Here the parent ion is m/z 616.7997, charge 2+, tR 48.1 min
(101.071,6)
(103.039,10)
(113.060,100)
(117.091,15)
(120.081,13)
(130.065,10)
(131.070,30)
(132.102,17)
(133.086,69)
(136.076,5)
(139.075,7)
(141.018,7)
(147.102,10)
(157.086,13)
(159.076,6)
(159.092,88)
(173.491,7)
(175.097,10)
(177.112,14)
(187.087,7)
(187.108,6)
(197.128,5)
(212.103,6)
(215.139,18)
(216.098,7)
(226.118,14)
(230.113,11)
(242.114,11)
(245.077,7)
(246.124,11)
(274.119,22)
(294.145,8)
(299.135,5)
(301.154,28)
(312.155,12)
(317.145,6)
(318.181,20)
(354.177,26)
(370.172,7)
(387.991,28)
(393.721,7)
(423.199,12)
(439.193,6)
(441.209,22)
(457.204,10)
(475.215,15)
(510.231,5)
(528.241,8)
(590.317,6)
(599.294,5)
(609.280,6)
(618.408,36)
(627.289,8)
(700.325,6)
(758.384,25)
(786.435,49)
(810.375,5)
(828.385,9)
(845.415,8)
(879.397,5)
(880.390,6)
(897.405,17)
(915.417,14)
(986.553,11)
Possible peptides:
1) ASTQSPQQSWL 0.99
Mods: none
Molecular formula: C53H81N15O19
Monoisotopic mass: 1231.5833 Da
Share of listed intensity explained: 33%
Bonds covered: 7 of 10
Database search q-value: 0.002
Peak identities:
* 132.10 = y1
* 318.18 = y2
* 758.38 = y6
* 845.42 = y7
* 159.08 = b2
* 475.22 = b5
* 700.33 = b7
* 828.39 = b8
* 915.42 = b9
* 242.11 = b3-H2O
* 370.17 = b4-H2O
* 457.20 = b5-H2O
* 810.38 = b8-H2O
* 897.41 = b9-H2O
* 299.14 = internal-STQ-H2O
* 317.15 = internal-STQ
* 354.18 = internal-PQQ
* 441.21 = internal-QSPQ
* 627.29 = internal-PQQSW
* 101.07 = Imm-Q
* 159.09 = Imm-W

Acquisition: Glycoproteomic method development for site-specific sequencing of chondroitin sulfate chains on proteoglycan core proteins from human urine of healthy individuals. Enriched glycopeptides from one urine sample were partially (30 s) or exhaustively (3 h) depolymerized with chondroitinase ABC, and a second sample was treated with heparinase only to analyse intact chondroitin sulfate glycopeptides. Sample details: organism: Homo sapiens; material: urine; clinical group: healthy; extract: strong anion exchange enriched chondroitin sulfate glycopeptides. Enzymatic digestion was performed using trypsin. Instrument = Orbitrap Fusion; fragmentation = HCD.